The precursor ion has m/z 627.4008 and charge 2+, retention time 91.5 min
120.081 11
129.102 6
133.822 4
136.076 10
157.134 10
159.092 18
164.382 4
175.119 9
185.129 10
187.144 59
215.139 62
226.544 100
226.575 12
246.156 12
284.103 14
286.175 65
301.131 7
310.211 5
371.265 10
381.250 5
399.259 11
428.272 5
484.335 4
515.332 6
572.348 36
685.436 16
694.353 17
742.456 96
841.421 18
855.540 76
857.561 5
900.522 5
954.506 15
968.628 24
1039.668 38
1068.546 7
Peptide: TLAILGLGGIGLR (0.99)
Modified residues: none
Formula: C57H104N16O15
Calculated monoisotopic mass: 1252.7867 Da
Precursor error: +0.3 ppm
Intensity explained: 66%
Bond coverage: 8 of 12
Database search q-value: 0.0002
Neutral mass: 1252.787 Da
Residues whose order the peaks leave open: T1-L2, G9-L12
Ions assigned: 157.13 int. LA-CO, 175.12 y1, 185.13 int. LA, 187.14 a2, 215.14 b2, 286.18 b3, 371.27 a4, 381.25 b4-H2O, 399.26 b4, 428.27 y9 2+, 515.33 y5, 572.35 y6, 685.44 y7, 742.46 y8, 855.54 y9, 968.63 y10, 1039.67 y11
Probably mixed in: WNLFGYIDAR [z=2] - 246.16 y2, 301.13 b2, 694.35 y6, 841.42 y7, 954.51 y8, 1068.55 y9

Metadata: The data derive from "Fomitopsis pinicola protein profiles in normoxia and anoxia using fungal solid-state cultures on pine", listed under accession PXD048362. Species: Fomitopsis pinicola. Enzymatic digestion was performed using trypsin. What were the spectra measured on? Orbitrap Exploris 480.